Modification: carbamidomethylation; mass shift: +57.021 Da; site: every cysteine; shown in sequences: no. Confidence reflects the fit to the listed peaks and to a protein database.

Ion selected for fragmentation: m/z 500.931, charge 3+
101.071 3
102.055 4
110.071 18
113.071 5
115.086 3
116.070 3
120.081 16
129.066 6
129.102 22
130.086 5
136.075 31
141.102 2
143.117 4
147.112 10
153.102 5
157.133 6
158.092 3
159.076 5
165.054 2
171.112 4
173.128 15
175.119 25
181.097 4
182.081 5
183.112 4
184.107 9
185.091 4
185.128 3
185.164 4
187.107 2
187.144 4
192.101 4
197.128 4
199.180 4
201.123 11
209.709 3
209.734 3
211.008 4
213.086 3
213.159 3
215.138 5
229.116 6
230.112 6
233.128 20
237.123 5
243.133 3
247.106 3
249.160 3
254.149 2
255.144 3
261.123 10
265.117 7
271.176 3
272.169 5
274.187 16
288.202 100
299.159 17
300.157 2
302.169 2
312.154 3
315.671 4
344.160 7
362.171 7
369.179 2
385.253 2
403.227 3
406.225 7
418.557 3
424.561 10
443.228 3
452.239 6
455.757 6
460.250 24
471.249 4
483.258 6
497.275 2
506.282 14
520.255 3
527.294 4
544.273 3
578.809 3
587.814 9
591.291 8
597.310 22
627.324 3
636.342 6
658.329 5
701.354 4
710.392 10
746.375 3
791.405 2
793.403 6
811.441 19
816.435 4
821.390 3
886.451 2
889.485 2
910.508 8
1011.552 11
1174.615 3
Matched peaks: y1+ +R = 175.119; y2+ +V = 274.187; y3+ +E = 403.227; y4+ +G = 460.250; y5+ +H = 597.310; y5++ = 299.159; y6+ +L = 710.392; y7+ +T = 811.441; y7++ = 406.225; y8+ +V = 910.508; y8++ = 455.757; y9+ +T = 1011.552; y9++ = 506.282; y10+ +Y = 1174.615; y10++ = 587.814; y11++ +P = 636.342; y11+++ = 424.561; b2+ +AG = 129.066; b3+ +T = 230.112; y1-NH3+ = 158.092; y4-NH3+ = 443.228; y9-H2O++ = 497.275; y10-H2O++ = 578.809; a2+ = 101.071; TVT internal = 302.169; TPY-H2O internal = 344.160; TPY internal = 362.171; Imm-E = 102.055; Imm-H = 110.071; Imm-Y = 136.075
Best match: AGTPYTVTLHGEVR (confident)
Mods: none
Elemental formula: C66H105N19O21
Calculated monoisotopic mass: 1499.7732 Da
Matched intensity: 41%
Bond coverage: 12 of 13
Protein match: Tenascin (TNC, P24821)
Location: 1318-1331
Measured neutral mass: 1499.771 Da
Stretches of unproven order: A1-G2

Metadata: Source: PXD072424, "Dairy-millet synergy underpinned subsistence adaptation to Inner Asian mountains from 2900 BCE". The sample originates from Homo sapiens. Experimental condition: material: dental calculus; extract: EDTA demineralization, FASP tryptic digest. Proteolytic enzyme: trypsin. Instrument for these spectra: Q Exactive HF.